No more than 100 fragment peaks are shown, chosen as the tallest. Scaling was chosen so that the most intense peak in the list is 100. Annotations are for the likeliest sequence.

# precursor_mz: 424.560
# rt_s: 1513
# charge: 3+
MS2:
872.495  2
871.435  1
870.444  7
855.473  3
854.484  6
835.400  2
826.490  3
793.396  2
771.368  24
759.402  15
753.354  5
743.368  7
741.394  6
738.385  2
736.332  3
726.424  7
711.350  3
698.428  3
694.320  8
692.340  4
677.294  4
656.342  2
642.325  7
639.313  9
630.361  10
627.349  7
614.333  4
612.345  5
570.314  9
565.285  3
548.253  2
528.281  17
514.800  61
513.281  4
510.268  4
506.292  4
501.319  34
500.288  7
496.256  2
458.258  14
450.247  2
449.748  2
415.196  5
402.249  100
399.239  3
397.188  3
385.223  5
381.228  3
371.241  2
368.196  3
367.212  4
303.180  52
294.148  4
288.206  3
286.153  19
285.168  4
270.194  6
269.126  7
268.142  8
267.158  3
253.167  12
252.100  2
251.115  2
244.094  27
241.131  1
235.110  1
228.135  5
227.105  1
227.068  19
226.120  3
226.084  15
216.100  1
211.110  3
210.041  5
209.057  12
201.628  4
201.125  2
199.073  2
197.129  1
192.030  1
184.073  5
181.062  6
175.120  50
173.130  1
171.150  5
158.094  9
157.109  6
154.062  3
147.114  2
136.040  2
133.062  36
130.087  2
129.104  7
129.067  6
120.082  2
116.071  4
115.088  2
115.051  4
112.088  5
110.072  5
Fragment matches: 175.12 y1 +R | 303.18 y2 +Q | 402.25 y3 +V | 201.63 y3^2 | 501.32 y4 +V | 630.36 y5 +E | 759.40 y6 +E | 458.26 y7^2 +R | 514.80 y8^2 +L | 244.09 b2 +DQ | 513.28 b4 +LR | 642.33 b5 +E | 771.37 b6 +E | 870.44 b7 +V | 157.11 y1-H2O | 158.09 y1-NH3 | 285.17 y2-H2O | 286.15 y2-NH3 | 385.22 y3-NH3 | 612.35 y5-H2O | 741.39 y6-H2O | 449.75 y7-NH3^2 | 570.31 y9-NH3^2 | 226.08 b2-H2O | 227.07 b2-NH3 | 496.26 b4-NH3 | 753.35 b6-H2O | 216.10 a2 | 614.33 a5 | 743.37 a6 | 228.14 int(VQ) | 270.19 int(LR) | 381.23 int(LRE-H2O) | 397.19 int(REE-H2O) | 399.24 int(LRE) | 415.20 int(REE) | 528.28 int(LREE) | 112.09 imm(R-NH3) | 450.25 y7-NH3^2 13C
Leading candidate: DQLREEVVQR (prob. 0.90)
Modifications: none
Chemical formula: C52H90N18O19
Calculated mass: 1270.6630 Da
Share of listed intensity explained: 68%
Backbone bonds with an ion: 8 of 9
From protein: Zinc transporter ZIP12 (SLC39A12, Q504Y0)
Residues: 104-113
Order not shown by the fragments: D1-Q2

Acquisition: The origin of the sample is Homo sapiens. Fragmentation was done with HCD.